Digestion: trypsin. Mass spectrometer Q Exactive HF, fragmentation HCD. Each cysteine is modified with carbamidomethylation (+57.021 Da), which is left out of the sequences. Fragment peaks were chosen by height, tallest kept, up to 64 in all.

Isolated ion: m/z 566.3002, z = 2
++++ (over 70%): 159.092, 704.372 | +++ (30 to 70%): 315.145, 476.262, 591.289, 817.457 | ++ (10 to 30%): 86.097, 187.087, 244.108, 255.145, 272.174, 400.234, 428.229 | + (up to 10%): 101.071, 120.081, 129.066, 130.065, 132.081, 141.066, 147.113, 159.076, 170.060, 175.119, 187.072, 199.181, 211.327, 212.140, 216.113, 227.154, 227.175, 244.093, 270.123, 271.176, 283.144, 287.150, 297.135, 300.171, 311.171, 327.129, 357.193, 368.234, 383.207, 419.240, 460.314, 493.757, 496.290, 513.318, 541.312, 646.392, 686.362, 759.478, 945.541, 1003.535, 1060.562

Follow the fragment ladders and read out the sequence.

The precursor at m/z 566.3002 with charge 2+ has a neutral mass of 1130.586 Da.

From a start of water plus a proton (19.018), the y ions read from the C-terminal end:
y1 175.119: +156.101 = R
y2 272.174: +97.055 = P
y3 419.240: +147.066 = F
y4 476.262: +57.022 = G
y5 591.289: +115.027 = D
y6 704.372: +113.083 = L/I
y7 817.457: +113.085 = L/I
y8 1003.535: +186.078 = W
y9 1060.562: +57.027 = G
Difference between MH+ and the last y ion: 71.03 = A

b-ion series, N-terminus onward, starting at 1.007 (a proton):
b 129.066: +128.059 = possibly Q, or A + G
b 315.145: +186.079 = W
b 428.229: +113.084 = L/I
b 541.312: +113.083 = L/I

The peptide AGWILDGFPR is the match, with a theoretical mass of 1130.587 Da. The ladders do not distinguish L from I.

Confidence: 0.99
Annotated peaks: 86.097 [Imm-L/I] | 101.071 [a2] | 120.081 [Imm-F] | 129.066 [b2] | 159.092 [Imm-W] | 175.119 [y1] | 199.181 [IL-28 internal] | 216.113 [GW-28 internal] | 227.175 [IL internal] | 244.108 [GW internal] | 255.145 [y2-17] | 272.174 [y2] | 287.150 [a3] | 297.135 [b3-18] | 300.171 [WI internal] | 315.145 [b3] | 357.193 [GWI internal] | 400.234 [a4] | 419.240 [y3] | 428.229 [b4] | 476.262 [y4] | 493.757 [y8-17^2] | 513.318 [a5] | 541.312 [b5] | 591.289 [y5] | 686.362 [y6-18] | 704.372 [y6] | 817.457 [y7] | 1003.535 [y8] | 1060.562 [y9]